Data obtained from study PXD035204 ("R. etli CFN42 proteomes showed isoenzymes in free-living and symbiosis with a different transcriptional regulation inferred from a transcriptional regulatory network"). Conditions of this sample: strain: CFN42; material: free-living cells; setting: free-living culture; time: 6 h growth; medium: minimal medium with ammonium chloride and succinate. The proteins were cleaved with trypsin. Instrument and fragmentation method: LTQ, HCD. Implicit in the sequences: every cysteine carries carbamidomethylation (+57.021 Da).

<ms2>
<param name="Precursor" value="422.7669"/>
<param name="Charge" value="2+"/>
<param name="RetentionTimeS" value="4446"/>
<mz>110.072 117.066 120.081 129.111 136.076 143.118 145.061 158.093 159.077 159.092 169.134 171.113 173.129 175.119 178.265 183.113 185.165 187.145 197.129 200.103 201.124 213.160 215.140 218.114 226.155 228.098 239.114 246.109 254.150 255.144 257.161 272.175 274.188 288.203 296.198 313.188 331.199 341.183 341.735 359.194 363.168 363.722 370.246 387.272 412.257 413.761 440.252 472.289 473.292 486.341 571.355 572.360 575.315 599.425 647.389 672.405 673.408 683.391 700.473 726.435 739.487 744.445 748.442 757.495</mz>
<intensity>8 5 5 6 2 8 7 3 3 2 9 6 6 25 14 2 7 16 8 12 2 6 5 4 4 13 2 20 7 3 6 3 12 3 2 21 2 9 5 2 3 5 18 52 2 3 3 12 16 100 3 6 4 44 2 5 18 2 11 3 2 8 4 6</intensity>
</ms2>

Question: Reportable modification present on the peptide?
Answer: No, there is none to report.

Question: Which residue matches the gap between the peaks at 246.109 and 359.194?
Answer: They sit 113.085 apart, and that matches leucine or isoleucine (L/I) (residue mass 113.084).

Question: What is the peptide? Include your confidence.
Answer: SGTLVLVR
Estimated probability: 99%

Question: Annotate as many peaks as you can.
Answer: [(117.066, "a2"), (145.061, "b2"), (158.093, "y1-NH3"), (159.077, "int GT"), (175.119, "y1"), (185.165, "int LV-CO"), (187.145, "int TL-CO"), (197.129, "int TL-H2O"), (213.160, "int LV"), (215.140, "int TL"), (218.114, "a3"), (228.098, "b3-H2O"), (246.109, "b3"), (257.161, "y2-NH3"), (274.188, "y2"), (331.199, "a4"), (341.183, "b4-H2O"), (341.735, "y6-H2O^2"), (359.194, "b4"), (370.246, "y3-NH3"), (387.272, "y3"), (413.761, "precursor-H2O^2"), (440.252, "b5-H2O"), (486.341, "y4"), (599.425, "y5"), (700.473, "y6"), (739.487, "y7-H2O"), (757.495, "y7")]

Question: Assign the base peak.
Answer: Peak at m/z 486.341, assigned y4: the last 4 residues (VLVR), charge 1+.

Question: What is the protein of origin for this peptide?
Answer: 2,3-bisphosphoglycerate-dependent phosphoglycerate mutase (gpmA, B3PXK3), residues 2 to 9.

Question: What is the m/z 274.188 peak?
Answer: At m/z 274.188: y2, corresponding to the last 2 residues (VR), charge 1+.

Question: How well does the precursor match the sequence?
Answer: theoretical_mz=422.7662; error=+1.7 ppm.